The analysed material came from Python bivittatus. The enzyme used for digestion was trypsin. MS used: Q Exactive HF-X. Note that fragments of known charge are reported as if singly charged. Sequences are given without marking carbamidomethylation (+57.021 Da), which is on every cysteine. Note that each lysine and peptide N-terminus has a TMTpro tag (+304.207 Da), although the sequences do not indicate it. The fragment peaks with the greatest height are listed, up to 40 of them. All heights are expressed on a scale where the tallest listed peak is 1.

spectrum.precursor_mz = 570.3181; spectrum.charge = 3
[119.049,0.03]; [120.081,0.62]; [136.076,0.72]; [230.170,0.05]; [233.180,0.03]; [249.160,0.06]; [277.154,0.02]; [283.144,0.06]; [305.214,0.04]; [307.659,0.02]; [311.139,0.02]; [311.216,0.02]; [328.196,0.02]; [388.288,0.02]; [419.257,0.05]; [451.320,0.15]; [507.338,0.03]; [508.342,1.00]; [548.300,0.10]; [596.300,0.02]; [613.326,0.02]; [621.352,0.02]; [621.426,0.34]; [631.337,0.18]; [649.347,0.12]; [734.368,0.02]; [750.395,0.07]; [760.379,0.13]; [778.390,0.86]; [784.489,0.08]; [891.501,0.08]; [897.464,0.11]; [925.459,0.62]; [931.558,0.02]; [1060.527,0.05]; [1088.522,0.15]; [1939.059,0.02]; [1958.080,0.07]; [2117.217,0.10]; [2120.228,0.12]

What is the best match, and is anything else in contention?
NETEFYLGK
Confidence: 0.99
Other contenders: nothing close

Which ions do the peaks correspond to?
imm. F 120.081
imm. Y 136.076
internal YL-CO 249.160
internal YL 277.154
internal FY-CO 283.144
intact tag 305.214
internal FY 311.139
y(3)(2+) 311.216
b(1) 419.257
y(1) 451.320
y(2) 508.342
b(2) 548.300
a(3) 621.352
y(3) 621.426
b(3)-H2O 631.337
b(3) 649.347
a(4) 750.395
b(4)-H2O 760.379
b(4) 778.390
y(4) 784.489
a(5) 897.464
b(5) 925.459
y(5) 931.558
a(6) 1060.527
b(6) 1088.522

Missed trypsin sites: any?
No.

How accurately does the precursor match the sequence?
The error is -0.2 ppm relative to the theoretical m/z of 570.3182.

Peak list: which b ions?
b1, b2, b3, b4, b5 and b6.